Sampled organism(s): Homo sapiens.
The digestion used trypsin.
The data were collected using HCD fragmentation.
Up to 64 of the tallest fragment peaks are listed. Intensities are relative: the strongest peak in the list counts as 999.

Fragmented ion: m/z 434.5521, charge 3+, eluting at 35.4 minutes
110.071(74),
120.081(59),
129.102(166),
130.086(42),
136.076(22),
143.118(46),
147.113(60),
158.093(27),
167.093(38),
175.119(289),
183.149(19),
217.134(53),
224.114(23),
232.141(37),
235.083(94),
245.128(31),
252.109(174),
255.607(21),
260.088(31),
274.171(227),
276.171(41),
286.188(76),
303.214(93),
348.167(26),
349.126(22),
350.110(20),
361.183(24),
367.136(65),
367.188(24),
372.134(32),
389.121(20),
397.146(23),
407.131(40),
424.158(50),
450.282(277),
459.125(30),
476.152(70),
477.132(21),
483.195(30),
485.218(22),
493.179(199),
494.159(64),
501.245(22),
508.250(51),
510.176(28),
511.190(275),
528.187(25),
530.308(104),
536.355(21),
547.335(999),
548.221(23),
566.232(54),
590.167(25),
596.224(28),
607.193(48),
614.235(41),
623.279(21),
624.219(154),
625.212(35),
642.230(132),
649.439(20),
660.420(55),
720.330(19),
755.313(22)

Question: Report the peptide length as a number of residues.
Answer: The peptide has 11 residues.

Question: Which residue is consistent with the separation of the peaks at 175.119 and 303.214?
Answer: Gap: 128.095 | Match: lysine (K) | Residue mass: 128.095

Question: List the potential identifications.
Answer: NHN(deam)GSMLPFKR - 99%

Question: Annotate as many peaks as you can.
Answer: imm H at 110.071, imm F at 120.081, y1-17 at 158.093, y1 at 175.119, y3-17^2 at 217.134, a2 at 224.114, b2-17 at 235.083, internal-PF at 245.128, b2 at 252.109, internal-N(deam)GS at 260.088, y4^2 at 274.171, internal-FK at 276.171, y2-17 at 286.188, y2 at 303.214, b3-18 at 349.126, b3-17 at 350.110, b3 at 367.136, internal-HN(deam)GS at 397.146, b4-17 at 407.131, b4 at 424.158, y3 at 450.282, a5 at 483.195, b5-18 at 493.179, b5-17 at 494.159, b5 at 511.190, y4-17 at 530.308, y4 at 547.335, a6 at 614.235, b6-18 at 624.219, b6 at 642.230, y5 at 660.420, b7 at 755.313

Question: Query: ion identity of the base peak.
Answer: The peak at m/z 547.335 is assigned to y4, which represents the last 4 residues (PFKR), charge 1+.